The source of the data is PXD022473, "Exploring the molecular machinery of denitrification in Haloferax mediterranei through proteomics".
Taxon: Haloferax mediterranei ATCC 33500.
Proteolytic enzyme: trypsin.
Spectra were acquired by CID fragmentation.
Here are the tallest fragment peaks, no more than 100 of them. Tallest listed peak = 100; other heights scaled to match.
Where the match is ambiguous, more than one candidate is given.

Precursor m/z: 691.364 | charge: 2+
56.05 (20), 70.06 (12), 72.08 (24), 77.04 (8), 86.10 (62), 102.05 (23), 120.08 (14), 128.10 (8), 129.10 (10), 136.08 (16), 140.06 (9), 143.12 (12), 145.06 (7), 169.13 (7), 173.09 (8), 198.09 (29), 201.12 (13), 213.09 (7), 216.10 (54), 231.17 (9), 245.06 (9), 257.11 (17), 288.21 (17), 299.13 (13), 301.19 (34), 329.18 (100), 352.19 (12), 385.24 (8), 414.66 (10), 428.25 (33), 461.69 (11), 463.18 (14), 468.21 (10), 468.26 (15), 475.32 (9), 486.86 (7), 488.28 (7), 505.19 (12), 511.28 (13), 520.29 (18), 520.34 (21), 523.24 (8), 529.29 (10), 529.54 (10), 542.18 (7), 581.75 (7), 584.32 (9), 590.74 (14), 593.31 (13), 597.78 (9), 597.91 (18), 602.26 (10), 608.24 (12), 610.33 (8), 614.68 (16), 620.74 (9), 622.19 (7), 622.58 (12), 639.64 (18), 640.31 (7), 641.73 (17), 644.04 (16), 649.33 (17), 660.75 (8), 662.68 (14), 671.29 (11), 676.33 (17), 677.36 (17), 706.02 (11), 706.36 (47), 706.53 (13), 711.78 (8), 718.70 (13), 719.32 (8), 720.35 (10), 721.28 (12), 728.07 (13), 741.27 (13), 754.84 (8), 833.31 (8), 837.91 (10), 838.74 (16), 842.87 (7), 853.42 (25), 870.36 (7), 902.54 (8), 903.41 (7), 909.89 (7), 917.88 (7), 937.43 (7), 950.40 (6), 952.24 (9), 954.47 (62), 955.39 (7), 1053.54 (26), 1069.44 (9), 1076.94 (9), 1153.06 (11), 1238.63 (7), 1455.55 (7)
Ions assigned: 288.21 is y(2), 520.29 is y(4), 649.33 is y(5), 706.36 is y(6), 853.42 is y(7), 954.47 is y(8), 1053.54 is y(9), 145.06 is b(1), 216.10 is b(2), 329.18 is b(3), 428.25 is b(4), 529.29 is b(5), 937.43 is y(8)-NH3, 610.33 is y(11)-H2O^2, 198.09 is b(2)-H2O, 511.28 is b(5)-H2O, 301.19 is a(3), 201.12 is internal-VT, 72.08 is imm(V), 86.10 is imm(L/I), 102.05 is imm(E), 120.08 is imm(F)
Possible sequences:
  [Carbamyl]-TALVTFGETMLR (fairly confident, 90%)
Chemical formula: C60H100N16O19S
Calculated monoisotopic mass: 1380.7071 Da
Share of listed intensity explained: 43%
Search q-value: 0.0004
Species: Haloferax mediterranei
Residues the ladder does not order: T9-M10, L11-R12